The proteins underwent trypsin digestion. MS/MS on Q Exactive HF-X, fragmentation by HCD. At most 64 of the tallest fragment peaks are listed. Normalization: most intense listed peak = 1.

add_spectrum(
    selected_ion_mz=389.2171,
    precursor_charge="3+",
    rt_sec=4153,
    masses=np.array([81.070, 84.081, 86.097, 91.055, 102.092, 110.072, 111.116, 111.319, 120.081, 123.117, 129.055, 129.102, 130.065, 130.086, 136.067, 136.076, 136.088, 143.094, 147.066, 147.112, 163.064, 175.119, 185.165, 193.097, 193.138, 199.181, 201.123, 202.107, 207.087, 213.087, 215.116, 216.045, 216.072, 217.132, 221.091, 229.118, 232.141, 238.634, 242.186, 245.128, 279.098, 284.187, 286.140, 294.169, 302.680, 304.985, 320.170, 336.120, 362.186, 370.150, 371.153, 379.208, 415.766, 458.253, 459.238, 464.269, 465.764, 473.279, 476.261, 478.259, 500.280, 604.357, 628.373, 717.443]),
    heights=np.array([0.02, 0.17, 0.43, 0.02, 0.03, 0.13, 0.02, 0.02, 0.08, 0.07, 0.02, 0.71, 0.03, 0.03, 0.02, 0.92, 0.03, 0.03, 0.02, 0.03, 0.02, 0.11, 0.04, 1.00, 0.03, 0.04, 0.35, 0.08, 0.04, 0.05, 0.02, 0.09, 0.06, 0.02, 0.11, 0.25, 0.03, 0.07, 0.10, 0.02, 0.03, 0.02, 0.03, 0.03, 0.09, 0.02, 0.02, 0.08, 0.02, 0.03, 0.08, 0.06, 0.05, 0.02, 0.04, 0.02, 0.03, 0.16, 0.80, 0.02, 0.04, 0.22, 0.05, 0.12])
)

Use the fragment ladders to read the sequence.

Given a precursor m/z of 389.2171 and a charge of 3+, the neutral mass equals 1164.629 Da.

y ladder, read from the C-terminal end, beginning with water plus a proton (19.018):
y1 175.119: +156.101 = R
y2 232.141: +57.022 = G
y3 379.208: +147.067 = F
y4 476.261: +97.053 = P
y5 604.357: +128.096 = K
y6 717.443: +113.086 = L/I
Final y -> MH+: 448.19 = an open gap

From a start of one proton (1.007), the b ions read from the N-terminal end:
b2 221.091: +220.084 = perhaps G + Y (order unknown)
b3 336.120: +115.029 = D

Joining the ladders at b 336.120 and y 717.443: 113.08 = L/I

These singly charged ions give only part of the sequence: [gap 220.084]DLLKPFGR. Read L as L or I.

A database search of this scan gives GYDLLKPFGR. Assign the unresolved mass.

- GY: calculated 220.085, observed 220.084
Calculated mass 1164.629 Da; observed 1164.629 Da.

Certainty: near certain, 99%
Ion assignments:
m/z 175.119: y1
m/z 232.141: y2
m/z 379.208: y3
m/z 476.261: y4
m/z 238.634: y4 2+
m/z 604.357: y5
m/z 302.680: y5 2+
m/z 717.443: y6
m/z 415.766: y7 2+
m/z 473.279: y8 2+
m/z 221.091: b2
m/z 336.120: b3
m/z 215.116: y2-NH3
m/z 362.186: y3-NH3
m/z 458.253: y4-H2O
m/z 459.238: y4-NH3
m/z 294.169: y5-NH3 2+
m/z 464.269: y8-H2O 2+
m/z 193.097: a2
m/z 201.123: int DL-CO
m/z 217.132: int PF-CO
m/z 229.118: int DL
m/z 242.186: int LK
m/z 245.128: int PF
m/z 279.098: int YD
m/z 84.081: immonium K-NH3
m/z 86.097: immonium L/I
m/z 120.081: immonium F
m/z 136.076: immonium Y